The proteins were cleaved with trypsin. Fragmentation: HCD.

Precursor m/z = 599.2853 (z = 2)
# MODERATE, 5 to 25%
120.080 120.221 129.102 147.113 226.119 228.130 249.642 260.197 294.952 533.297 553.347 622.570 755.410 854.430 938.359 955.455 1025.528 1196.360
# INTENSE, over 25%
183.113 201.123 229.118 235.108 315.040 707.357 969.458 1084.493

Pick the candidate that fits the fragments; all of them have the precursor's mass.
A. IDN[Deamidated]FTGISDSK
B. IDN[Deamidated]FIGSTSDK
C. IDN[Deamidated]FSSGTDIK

C, which is IDN[Deamidated]FSSGTDIK.

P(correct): 0.99
Fragment assignments:
mz,ion
120.08,imm(F)
129.10,y1-H2O
147.11,y1
201.12,a2
229.12,b2
235.11,int. FS
260.20,y2
533.30,y5
707.36,y7
854.43,y8
938.36,b9
969.46,y9
1084.49,y10